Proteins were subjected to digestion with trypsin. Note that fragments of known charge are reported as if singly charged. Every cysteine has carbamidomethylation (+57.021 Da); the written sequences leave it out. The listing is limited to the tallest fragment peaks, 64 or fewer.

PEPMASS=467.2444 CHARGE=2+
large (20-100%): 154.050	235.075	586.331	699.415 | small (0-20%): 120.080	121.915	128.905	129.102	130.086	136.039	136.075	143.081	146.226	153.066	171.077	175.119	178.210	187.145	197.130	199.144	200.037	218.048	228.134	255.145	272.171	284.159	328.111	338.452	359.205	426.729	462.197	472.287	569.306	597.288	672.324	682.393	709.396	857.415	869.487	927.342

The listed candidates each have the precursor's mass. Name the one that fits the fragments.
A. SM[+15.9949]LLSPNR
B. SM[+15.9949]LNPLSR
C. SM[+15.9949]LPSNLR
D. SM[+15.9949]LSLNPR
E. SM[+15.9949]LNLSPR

E.

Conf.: confident
Peak labels: {"175.12": "y1", "272.17": "y2", "359.21": "y3", "472.29": "y4", "586.33": "y5", "699.42": "y6", "235.08": "b2", "462.20": "b4", "255.15": "y2-NH3", "228.13": "y4-NH3²⁺", "569.31": "y5-NH3", "682.39": "y6-NH3", "171.08": "b2-CH4SO", "284.16": "b3-CH4SO"}